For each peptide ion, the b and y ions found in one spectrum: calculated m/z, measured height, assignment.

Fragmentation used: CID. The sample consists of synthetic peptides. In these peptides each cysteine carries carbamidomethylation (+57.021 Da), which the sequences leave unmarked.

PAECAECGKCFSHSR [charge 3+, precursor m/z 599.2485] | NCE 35
262.151 4 y(2)
298.140 9 b(3)
397.174 6 y(6)(2+)
399.210 6 y(3)
458.170 4 b(4)
461.222 4 y(7)(2+)
486.242 13 y(4)
489.732 6 y(8)(2+)
502.202 4 b(9)(2+)
529.208 4 b(5)
569.748 30 y(9)(2+)
582.218 34 b(10)(2+)
633.310 11 y(5)
634.269 11 y(10)(2+)
655.752 2 b(11)(2+)
658.250 6 b(6)
669.788 19 y(11)(2+)
749.803 43 y(12)(2+)
767.797 4 b(13)(2+)
793.341 17 y(6)
811.313 15 b(14)(2+)
814.324 100 y(13)(2+)
818.281 2 b(7)
849.843 77 y(14)(2+)
1003.397 2 b(9)

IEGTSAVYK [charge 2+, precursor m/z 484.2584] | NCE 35
243.134 36 b(2)
300.155 1 b(3)
310.176 3 y(2)
401.203 2 b(4)
409.245 1 y(3)
427.716 1 y(8)(2+)
567.314 5 y(5)
668.361 3 y(6)
725.383 100 y(7)
821.404 1 b(8)
854.425 12 y(8)

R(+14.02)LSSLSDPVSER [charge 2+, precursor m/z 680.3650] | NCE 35
571.356 1 b(5)
587.315 100 y(5)
595.307 1 y(11)(2+)
658.388 4 b(6)
773.415 95 b(7)
969.536 3 b(9)
1185.611 4 b(11)
1189.606 1 y(11)

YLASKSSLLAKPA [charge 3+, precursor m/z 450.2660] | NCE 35
187.108 3 y(2)
250.166 4 y(5)(2+)
277.155 12 b(2)
386.240 5 y(4)
425.737 2 b(8)(2+)
499.324 4 y(5)
501.303 3 y(10)(2+)
536.822 100 y(11)(2+)
593.364 7 y(12)(2+)
850.467 1 b(8)

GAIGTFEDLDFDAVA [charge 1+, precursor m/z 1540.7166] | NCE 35
676.330 2 b(7)
791.357 5 b(8)
904.441 8 b(9)
994.436 1 y(9)
1019.468 14 b(10)
1166.536 11 b(11)
1281.563 24 b(12)
1299.574 2 y(12)
1352.600 32 b(13)
1412.658 3 y(13)
1451.669 100 b(14)

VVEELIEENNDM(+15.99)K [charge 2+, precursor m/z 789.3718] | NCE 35
294.148 10 y(2)
328.187 6 b(3)
409.175 10 y(3)
448.177 1 y(7)(2+)
457.229 12 b(4)
504.719 2 y(8)(2+)
523.218 24 y(4)
561.261 3 y(9)(2+)
570.313 49 b(5)
625.782 6 y(10)(2+)
637.261 66 y(5)
683.397 73 b(6)
690.303 24 y(11)(2+)
739.838 5 y(12)(2+)
766.304 65 y(6)
812.440 28 b(7)
895.346 100 y(7)
941.483 34 b(8)
1008.430 60 y(8)
1055.526 15 b(9)
1121.514 14 y(9)
1169.568 11 b(10)
1250.557 10 y(10)
1284.595 10 b(11)
1379.599 9 y(11)
1431.631 9 b(12)

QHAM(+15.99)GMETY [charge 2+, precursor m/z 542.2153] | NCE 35
182.081 37 y(1)
266.125 3 b(2)
283.129 50 y(2)
336.633 2 b(6)(2+)
337.162 5 b(3)
401.155 5 b(7)(2+)
412.171 18 y(3)
451.678 100 b(8)(2+)
484.197 9 b(4)
600.233 6 y(5)
672.259 43 b(6)
747.269 4 y(6)
801.302 57 b(7)
818.306 4 y(7)
902.349 65 b(8)
955.365 2 y(8)